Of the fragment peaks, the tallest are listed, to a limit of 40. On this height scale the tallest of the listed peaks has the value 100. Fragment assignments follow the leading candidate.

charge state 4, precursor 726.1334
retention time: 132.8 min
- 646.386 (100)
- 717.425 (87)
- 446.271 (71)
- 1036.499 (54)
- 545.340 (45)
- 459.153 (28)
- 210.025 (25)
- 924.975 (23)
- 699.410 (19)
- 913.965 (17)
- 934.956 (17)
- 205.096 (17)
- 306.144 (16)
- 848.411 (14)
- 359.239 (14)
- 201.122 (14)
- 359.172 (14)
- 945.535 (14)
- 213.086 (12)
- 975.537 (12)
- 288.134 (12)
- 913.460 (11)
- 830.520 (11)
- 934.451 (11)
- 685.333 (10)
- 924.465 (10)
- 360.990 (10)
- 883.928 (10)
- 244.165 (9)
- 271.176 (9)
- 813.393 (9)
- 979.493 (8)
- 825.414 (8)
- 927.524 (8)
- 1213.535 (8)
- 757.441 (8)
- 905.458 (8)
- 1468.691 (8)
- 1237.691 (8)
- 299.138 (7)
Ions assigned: 201.122: internal-TV | 205.096: b2 | 213.086: internal-PD | 271.176: y2-NH3 | 288.134: b3-H2O | 306.144: b3 | 359.172: b4-H2O | 359.239: y3 | 446.271: y4 | 459.153: internal-PDMD | 545.340: y5 | 646.386: y6 | 699.410: y7-H2O | 717.425: y7 | 913.460: b19^2 | 913.965: b19^2 13C | 927.524: y9-H2O | 945.535: y9 | 1036.499: b21^2 | 1237.691: b13
Match: GFTAAGVLAAHKIMASSPDMDLATVSALR - strong
Formula: C126H209N35O39S2; Monoisotopic mass: 2900.4888 Da; Share of listed intensity explained: 72%; Bond coverage: 11 of 28; Protein's organism: Homo sapiens; Measured neutral mass: 2900.504 Da; Residues the ladder does not order: G1-F2, A4-I13, M14-D19, A27-R29

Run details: Species listed for the study: Homo sapiens and Mus musculus. enzyme=trypsin. Analysis was carried out on Q Exactive.